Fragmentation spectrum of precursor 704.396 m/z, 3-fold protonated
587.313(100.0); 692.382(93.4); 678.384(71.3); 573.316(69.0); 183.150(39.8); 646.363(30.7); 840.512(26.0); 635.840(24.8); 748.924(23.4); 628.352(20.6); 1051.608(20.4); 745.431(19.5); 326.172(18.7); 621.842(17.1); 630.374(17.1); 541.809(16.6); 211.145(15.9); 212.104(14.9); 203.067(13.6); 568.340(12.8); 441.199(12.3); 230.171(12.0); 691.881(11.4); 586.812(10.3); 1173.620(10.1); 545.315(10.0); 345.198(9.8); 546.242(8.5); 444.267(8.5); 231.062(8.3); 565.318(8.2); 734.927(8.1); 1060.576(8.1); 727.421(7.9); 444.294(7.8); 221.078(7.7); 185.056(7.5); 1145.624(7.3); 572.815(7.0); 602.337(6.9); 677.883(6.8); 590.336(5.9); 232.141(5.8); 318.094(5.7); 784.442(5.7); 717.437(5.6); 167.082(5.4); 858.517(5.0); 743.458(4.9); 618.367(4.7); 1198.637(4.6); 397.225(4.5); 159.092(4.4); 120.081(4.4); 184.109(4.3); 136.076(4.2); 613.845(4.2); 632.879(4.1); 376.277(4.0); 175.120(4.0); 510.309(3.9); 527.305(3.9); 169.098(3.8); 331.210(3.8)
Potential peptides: {"(tmt)-N(deam)VTTVLSDPNPIWLVGR": "99%"}
Elemental formula: C93[13C]4H156N23[15N]O28
Calculated monoisotopic mass: 2110.1625 Da
Share of listed intensity explained: 26%
Backbone bonds with an ion: 14 of 16
Protein: Transmembrane protein 231 (Tmem231, Q3U284)
Residues: 221-237
Taxon: Mus musculus
Precursor neutral mass: 2110.166 Da
Marked peaks:
587.313(100.0) [unknown]; 692.382(93.4) [unknown]; 678.384(71.3) [unknown]; 573.316(69.0) [unknown]; 183.150(39.8) [unknown]; 646.363(30.7) [b4]; 840.512(26.0) [y7]; 635.840(24.8) [unknown]; 748.924(23.4) [unknown]; 628.352(20.6) [b4-H2O]; 1051.608(20.4) [y9]; 745.431(19.5) [b5]; 326.172(18.7) [unknown]; 621.842(17.1) [unknown]; 630.374(17.1) [y5]; 541.809(16.6) [unknown]; 211.145(15.9) [unknown]; 212.104(14.9) [unknown]; 203.067(13.6) [unknown]; 568.340(12.8) [unknown]; 441.199(12.3) [unknown]; 230.171(12.0) [cleaved tag]; 691.881(11.4) [unknown]; 586.812(10.3) [unknown]; 1173.620(10.1) [unknown]; 545.315(10.0) [b3]; 345.198(9.8) [b1]; 546.242(8.5) [unknown]; 444.267(8.5) [b2]; 231.062(8.3) [unknown]; 565.318(8.2) [unknown]; 734.927(8.1) [unknown]; 1060.576(8.1) [b8]; 727.421(7.9) [b5-H2O]; 444.294(7.8) [y4]; 221.078(7.7) [unknown]; 185.056(7.5) [unknown]; 1145.624(7.3) [unknown]; 572.815(7.0) [unknown]; 602.337(6.9) [unknown]; 677.883(6.8) [unknown]; 590.336(5.9) [unknown]; 232.141(5.8) [y2]; 318.094(5.7) [unknown]; 784.442(5.7) [unknown]; 717.437(5.6) [a5]; 167.082(5.4) [unknown]; 858.517(5.0) [b6]; 743.458(4.9) [y6]; 618.367(4.7) [a4]; 1198.637(4.6) [unknown]; 397.225(4.5) [int(PIW)]; 159.092(4.4) [imm. W]; 120.081(4.4) [unknown]; 184.109(4.3) [unknown]; 136.076(4.2) [unknown]; 613.845(4.2) [unknown]; 632.879(4.1) [unknown]; 376.277(4.0) [unknown]; 175.120(4.0) [y1]; 510.309(3.9) [int(PIWL)]; 527.305(3.9) [b3-H2O]; 169.098(3.8) [unknown]; 331.210(3.8) [y3]

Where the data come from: Source species: Mus musculus. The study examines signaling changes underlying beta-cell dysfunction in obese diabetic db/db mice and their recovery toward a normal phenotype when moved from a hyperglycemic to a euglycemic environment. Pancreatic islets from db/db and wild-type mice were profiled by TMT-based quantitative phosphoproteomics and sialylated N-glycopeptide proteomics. The sample: strain: C57BL/6J; material: pancreatic islets.